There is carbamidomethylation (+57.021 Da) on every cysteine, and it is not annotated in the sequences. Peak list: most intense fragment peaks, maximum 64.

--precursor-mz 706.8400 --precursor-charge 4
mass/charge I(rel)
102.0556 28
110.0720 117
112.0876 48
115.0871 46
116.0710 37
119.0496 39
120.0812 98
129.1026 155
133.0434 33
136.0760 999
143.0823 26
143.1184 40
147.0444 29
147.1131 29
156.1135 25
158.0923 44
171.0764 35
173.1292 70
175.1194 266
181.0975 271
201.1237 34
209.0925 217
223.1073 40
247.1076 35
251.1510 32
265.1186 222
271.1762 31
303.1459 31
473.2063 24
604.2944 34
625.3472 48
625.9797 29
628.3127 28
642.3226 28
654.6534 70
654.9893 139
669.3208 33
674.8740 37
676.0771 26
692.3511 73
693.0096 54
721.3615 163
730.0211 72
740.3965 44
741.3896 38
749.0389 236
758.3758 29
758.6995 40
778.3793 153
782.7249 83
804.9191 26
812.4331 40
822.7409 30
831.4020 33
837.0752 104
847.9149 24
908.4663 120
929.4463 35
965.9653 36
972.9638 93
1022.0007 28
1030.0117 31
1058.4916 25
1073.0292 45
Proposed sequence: [Acetyl]-QPYMTSISYRPACYRPCYSILR, probability 90%
Mods: acetylation on the N-terminus
Mass error: +0.5 ppm
Bonds covered: 7 of 21
Species: Homo sapiens
Neutral mass: 2823.331 Da
Order not shown by the fragments: P2-T5, S8-R10, P11-R15, P16-L21
Peaks accounted for: 175.1194 y1; 908.4663 y7; 778.3793 y12^2; 654.6534 y15^3; 692.3511 y16^3; 721.3615 y17^3; 171.0764 b1; 158.0923 y1-NH3; 271.1762 y2-NH3; 847.9149 y13-NH3^2; 929.4463 y14-NH3^2; 972.9638 y15-NH3^2; 1073.0292 y17-NH3^2; 143.0823 a1; 173.1292 internal-SI-CO; 201.1237 internal-SI; 112.0876 imm. R-NH3; 133.0434 imm. C(cam); 136.0760 imm. Y; 654.9893 y15^3 13C

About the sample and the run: Sample organism: Homo sapiens. Protease used: trypsin. Fragmentation type: HCD.